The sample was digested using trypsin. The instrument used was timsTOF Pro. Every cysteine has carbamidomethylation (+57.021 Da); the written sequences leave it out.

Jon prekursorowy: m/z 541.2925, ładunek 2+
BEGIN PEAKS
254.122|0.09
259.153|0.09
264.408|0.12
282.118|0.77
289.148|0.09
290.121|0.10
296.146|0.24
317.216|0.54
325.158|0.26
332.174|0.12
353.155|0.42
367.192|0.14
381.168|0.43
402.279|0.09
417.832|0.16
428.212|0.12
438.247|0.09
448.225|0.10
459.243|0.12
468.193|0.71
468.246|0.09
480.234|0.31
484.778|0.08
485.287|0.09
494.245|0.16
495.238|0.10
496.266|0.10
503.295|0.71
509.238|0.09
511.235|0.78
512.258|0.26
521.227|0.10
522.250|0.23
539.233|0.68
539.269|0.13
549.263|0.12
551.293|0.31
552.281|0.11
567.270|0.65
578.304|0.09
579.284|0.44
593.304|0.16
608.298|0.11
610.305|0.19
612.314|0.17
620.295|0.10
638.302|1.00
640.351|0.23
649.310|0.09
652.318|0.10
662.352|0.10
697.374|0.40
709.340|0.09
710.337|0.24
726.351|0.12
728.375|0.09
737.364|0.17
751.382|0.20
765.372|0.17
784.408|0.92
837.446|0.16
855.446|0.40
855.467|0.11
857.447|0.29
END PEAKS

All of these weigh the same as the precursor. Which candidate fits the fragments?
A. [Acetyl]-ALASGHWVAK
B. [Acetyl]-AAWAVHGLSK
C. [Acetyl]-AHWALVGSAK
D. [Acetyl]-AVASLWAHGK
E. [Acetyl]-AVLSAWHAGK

Pick A, [Acetyl]-ALASGHWVAK.

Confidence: high, 99%
What each peak is:
| m/z | ion |
|---|---|
| 282.118 | SGH internal |
| 317.216 | y3 |
| 353.155 | ASGH internal |
| 367.192 | b4-H2O |
| 381.168 | GHW internal |
| 459.243 | b9-H2O^2+ |
| 468.246 | b9^2+ |
| 480.234 | GHWV internal |
| 484.778 | y9^2+ |
| 485.287 | y4-H2O |
| 503.295 | y4 |
| 551.293 | a6 |
| 579.284 | b6 |
| 640.351 | y5 |
| 697.374 | y6 |
| 765.372 | b7 |
| 784.408 | y7 |
| 837.446 | y8-H2O |
| 855.446 | y8 |